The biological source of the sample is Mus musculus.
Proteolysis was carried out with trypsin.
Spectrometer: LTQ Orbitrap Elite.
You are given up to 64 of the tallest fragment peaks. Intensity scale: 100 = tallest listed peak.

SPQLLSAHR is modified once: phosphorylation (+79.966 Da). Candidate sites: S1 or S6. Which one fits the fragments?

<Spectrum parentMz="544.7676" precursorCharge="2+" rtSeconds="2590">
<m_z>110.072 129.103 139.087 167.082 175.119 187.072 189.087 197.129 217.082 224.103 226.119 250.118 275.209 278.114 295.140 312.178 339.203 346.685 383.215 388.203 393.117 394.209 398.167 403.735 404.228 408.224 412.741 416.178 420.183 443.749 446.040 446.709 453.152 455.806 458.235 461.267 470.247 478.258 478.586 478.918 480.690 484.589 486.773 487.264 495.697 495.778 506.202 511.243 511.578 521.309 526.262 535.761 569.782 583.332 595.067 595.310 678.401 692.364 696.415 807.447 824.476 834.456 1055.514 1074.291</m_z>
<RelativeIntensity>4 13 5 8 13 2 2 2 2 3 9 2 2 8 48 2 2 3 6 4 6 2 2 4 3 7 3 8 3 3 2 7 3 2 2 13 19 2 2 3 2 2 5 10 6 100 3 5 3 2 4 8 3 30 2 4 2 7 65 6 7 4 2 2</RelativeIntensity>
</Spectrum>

The site of modification is S1; the peptide is S[Phospho]PQLLSAHR. When tested against y4+ at 470.247, y5+ at 583.332 and y6+ at 696.415, the placement at S1 holds and the placement at S6 does not.

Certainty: 99%
Explained peaks: 110.07 [imm. H]; 167.08 [b2-H3PO4+]; 175.12 [y1+]; 226.12 [internal-PQ]; 295.14 [b3-H3PO4+]; 312.18 [y2+]; 339.20 [internal-PQL]; 383.22 [y3+]; 393.12 [b3+]; 403.74 [y7-H2O++]; 404.23 [y7-NH3++]; 408.22 [b4-H3PO4+]; 412.74 [y7++]; 461.27 [y8++]; 470.25 [y4+]; 495.78 [precursor-H3PO4++]; 506.20 [b4+]; 521.31 [b5-H3PO4+]; 535.76 [precursor-H2O++]; 583.33 [y5+]; 678.40 [y6-H2O+]; 696.42 [y6+]; 807.45 [y7-NH3+]; 824.48 [y7+]